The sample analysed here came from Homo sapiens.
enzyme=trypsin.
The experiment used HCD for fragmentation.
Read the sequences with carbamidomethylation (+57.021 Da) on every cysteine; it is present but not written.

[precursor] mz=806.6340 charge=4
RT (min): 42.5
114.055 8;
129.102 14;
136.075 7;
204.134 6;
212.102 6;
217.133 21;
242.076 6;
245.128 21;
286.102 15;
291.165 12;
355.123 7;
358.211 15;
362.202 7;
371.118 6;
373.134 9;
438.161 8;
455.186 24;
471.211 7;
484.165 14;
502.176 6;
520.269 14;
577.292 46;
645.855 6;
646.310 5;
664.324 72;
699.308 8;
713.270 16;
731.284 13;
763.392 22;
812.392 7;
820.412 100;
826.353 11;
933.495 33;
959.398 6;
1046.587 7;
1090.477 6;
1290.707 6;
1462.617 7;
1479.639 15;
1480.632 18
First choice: [Acetyl]-AGDSEQTLQNHQQPNGGEPFLIGVSGGTASGK, probability 0.99
Modifications: acetylation on the N-terminus
Elemental formula: C135H211N41O51
Calculated monoisotopic mass: 3222.5178 Da
Share of listed intensity explained: 91%
Bonds covered: 17 of 31
Taxon: Homo sapiens
Order not shown by the fragments: G2-D3, Q6-T7, L8-Q13, P14-E18, P19-F20, G27-T28, G31-K32
Ions assigned: b1 114.055, y1-18 129.102, y2 204.134, internal PN 212.102, internal PF-28 217.133, internal PF 245.128, b3 286.102, y3 291.165, b4-18 355.123, internal PFL 358.211, y4 362.202, b4 373.134, internal PNGGE 455.186, b5-18 484.165, b5 502.176, y6 520.269, y7 577.292, y14^2 645.855, y8-18 646.310, y8 664.324, b7-18 713.270, b7 731.284, y9 763.392, y10 820.412, b8-18 826.353, y11 933.495, y12 1046.587, y14 1290.707, b13-17 1462.617, b13 1479.639, b13 M+1 1480.632